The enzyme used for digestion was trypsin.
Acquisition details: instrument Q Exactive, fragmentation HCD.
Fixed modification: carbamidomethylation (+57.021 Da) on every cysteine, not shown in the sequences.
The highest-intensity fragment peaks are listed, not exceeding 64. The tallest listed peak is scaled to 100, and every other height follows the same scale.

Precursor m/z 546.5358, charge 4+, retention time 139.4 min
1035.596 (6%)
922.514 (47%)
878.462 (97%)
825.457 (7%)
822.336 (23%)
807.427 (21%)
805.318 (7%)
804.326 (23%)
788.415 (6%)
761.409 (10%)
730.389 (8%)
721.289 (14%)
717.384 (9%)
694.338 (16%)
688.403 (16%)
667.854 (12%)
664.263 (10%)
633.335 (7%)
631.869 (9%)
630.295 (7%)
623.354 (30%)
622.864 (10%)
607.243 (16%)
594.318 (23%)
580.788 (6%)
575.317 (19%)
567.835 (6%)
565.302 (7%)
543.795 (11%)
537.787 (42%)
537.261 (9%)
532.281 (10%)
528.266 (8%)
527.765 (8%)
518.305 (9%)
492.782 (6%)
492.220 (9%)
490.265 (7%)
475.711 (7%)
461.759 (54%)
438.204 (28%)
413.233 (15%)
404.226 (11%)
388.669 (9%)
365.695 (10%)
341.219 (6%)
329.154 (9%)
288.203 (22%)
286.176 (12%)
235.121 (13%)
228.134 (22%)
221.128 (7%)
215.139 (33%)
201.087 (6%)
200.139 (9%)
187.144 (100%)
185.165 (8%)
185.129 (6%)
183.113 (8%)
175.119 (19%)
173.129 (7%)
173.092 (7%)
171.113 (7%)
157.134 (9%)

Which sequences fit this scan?
1. RGDYN[+0.9840]GGTVQVIPHITGEIR [0.99]

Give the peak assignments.
y1+: 175.12
y2+: 288.20
b3+: 329.15
int(QVI): 341.22
y7-H2O++: 404.23
y7++: 413.23
y8++: 461.76
b4+: 492.22
y9++: 518.31
y10++: 567.84
y5+: 575.32
b5+: 607.24
y11-H2O++: 622.86
y11-NH3++: 623.35
y11++: 631.87
b6+: 664.26
y6+: 688.40
b7+: 721.29
b8-H2O+: 804.33
b8-NH3+: 805.32
b8+: 822.34
y7+: 825.46
y8+: 922.51
y9+: 1035.60

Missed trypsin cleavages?
After R1; 1 in total.